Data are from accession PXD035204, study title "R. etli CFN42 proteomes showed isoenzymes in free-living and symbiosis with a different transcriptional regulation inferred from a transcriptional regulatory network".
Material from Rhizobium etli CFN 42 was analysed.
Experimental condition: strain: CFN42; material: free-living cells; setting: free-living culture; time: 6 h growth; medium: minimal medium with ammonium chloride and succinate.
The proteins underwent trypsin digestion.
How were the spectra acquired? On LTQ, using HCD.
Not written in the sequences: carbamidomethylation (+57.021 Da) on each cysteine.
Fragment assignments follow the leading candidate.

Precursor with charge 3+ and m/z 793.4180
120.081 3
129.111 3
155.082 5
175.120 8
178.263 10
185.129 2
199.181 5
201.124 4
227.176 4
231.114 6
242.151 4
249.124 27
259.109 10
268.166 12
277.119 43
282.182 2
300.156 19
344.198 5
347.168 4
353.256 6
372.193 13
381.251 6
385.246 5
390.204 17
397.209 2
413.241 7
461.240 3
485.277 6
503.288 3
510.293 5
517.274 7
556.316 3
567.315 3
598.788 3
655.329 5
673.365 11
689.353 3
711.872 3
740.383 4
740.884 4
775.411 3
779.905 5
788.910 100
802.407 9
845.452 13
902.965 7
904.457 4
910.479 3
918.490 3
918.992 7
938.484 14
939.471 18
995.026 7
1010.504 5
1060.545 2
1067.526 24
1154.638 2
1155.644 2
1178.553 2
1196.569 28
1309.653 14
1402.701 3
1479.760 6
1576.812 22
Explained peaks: y1 +R 175.120, y3 +GD 347.168, y5 +GI 517.274, y7 +GV 673.365, y8 +E 802.407, y9 +H 939.471, y10 +A 1010.504, y11 +G 1067.526, y12 +E 1196.569, y12++ 598.788, y13 +I 1309.653, y13++ 655.329, y14++ +L 711.872, y15 +G 1479.760, y15++ 740.383, y17++ +IP 845.452, y18++ +D 902.965, y19++ +A 938.484, y20++ +L 995.026, b2 +EF 277.119, b3 +I 390.204, b4 +L 503.288, b6 +AD 689.353, y12-H2O 1178.553, b2-H2O 259.109, b3-H2O 372.193, b4-H2O 485.277, b5-H2O 556.316, a2 249.124, PG internal 155.082, LA internal 185.129, IL-CO internal 199.181, IL internal 227.176, IPG internal 268.166, LAD internal 300.156, IPGL internal 381.251, ADIP internal 397.209, ILAD internal 413.241, PGLIE internal 510.293, PGLIEG internal 567.315, imm(F) 120.081, y15++ isotope 740.884
Candidates:
1. EFILADIPGLIEGAHEGVGIGDR	99%
PTMs: none | Molecular formula: C106H168N28O34 | Theoretical neutral mass: 2377.2278 Da | Mass error: +1.8 ppm | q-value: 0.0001 | Source protein: GTPase Obg (obg, Q2K2X6) | Position in protein: 207-229 | Organism: Rhizobium etli | Stretches of unproven order: E1-F2, I7-P8, G17-V18, G19-I20, G21-D22